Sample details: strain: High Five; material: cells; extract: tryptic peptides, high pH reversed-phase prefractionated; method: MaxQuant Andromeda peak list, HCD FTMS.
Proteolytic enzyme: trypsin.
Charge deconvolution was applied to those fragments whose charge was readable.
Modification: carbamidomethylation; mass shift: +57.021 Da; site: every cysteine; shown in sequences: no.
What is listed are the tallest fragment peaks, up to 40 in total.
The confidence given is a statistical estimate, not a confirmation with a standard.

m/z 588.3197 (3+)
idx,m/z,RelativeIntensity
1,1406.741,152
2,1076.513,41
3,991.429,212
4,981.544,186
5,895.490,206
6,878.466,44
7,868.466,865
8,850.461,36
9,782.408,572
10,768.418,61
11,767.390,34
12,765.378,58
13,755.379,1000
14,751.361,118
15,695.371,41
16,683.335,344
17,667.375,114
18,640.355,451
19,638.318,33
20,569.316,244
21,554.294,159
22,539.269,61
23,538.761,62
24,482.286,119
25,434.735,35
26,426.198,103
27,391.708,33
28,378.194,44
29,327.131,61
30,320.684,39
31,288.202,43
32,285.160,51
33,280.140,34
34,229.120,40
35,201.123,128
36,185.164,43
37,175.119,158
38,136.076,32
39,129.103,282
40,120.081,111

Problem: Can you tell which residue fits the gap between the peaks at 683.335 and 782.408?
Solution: Gap of 99.073 observed, consistent with residue mass 99.068 for valine (V).

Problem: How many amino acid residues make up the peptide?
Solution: 16 amino acid residues.

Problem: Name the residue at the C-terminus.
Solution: Arginine, written R.

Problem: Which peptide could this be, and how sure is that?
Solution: DIKPDNVLLDASGHIR
Confidence: 0.99

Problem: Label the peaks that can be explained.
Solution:
ion	m/z
y7	755.379
y8	868.466
b7	782.408
y6	640.355
b6	683.335
y5	569.316
b8	895.490
y9	981.544
y1	175.119
y13	1406.741
a2	201.123
y4	482.286
internal-PDNV	426.198
internal-PDN	327.131
b7-NH3	765.378
y5++	285.160
b8-NH3	878.466
y7++	378.194
y2	288.202
y13-NH3++	695.371
b2	229.120
y6++	320.684
y8-H2O	850.461
y8++	434.735
b7++	391.708